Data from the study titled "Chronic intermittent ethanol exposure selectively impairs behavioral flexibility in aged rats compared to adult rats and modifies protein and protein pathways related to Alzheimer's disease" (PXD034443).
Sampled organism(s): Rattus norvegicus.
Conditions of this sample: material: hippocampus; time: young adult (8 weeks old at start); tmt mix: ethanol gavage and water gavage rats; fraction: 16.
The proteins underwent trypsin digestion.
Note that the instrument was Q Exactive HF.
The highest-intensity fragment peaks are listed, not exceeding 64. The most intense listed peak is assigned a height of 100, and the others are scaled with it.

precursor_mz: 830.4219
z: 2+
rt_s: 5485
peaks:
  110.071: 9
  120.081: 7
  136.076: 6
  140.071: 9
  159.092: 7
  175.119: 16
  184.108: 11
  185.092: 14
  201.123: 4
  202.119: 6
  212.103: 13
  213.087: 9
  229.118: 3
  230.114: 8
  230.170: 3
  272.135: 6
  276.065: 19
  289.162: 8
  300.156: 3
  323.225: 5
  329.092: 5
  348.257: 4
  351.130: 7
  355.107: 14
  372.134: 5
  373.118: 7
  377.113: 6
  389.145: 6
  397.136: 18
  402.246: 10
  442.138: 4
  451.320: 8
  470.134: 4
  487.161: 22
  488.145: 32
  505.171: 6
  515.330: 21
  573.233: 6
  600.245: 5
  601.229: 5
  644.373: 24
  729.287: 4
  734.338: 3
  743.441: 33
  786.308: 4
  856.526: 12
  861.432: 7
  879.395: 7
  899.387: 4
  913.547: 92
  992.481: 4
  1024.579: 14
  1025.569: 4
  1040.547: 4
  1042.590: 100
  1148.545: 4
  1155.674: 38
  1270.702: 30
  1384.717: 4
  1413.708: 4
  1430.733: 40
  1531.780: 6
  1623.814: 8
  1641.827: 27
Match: QTC[Carbamidomethyl]DIEGLVELLNR
Reliability: firm, 99%
Modifications: carbamidomethylation on C3 | Elemental formula: C69H118N20O25S | Theoretical neutral mass: 1658.8298 Da | Explained intensity: 74% | Source protein: Regulator of G-protein signaling 14 (Rgs14, O08773) | Protein positions: 493-506 | Taxon: Rattus norvegicus | Order not fixed by the main ion series: none
Fragment ions: y1 at 175.119; y2 at 289.162; y3 at 402.246; y4 at 515.330; y5 at 644.373; y6 at 743.441; y7 at 856.526; y8 at 913.547; y9 at 1042.590; y10 at 1155.674; y11 at 1270.702; y12 at 1430.733; y13 at 1531.780; b2 at 230.114; b4 at 505.171; y2-NH3 at 272.135; y9-H2O at 1024.579; y9-NH3 at 1025.569; y12-NH3 at 1413.708; b2-H2O at 212.103; b2-NH3 at 213.087; b3-H2O at 372.134; b3-NH3 at 373.118; b4-H2O at 487.161; b4-NH3 at 488.145; b5-H2O at 600.245; b5-NH3 at 601.229; b6-H2O at 729.287; b7-H2O at 786.308; b8-H2O at 899.387; a2 at 202.119; int DI-CO at 201.123; int DI at 229.118; int C[Carbamidomethyl]D at 276.065; int IEG at 300.156; int TC[Carbamidomethyl]D at 377.113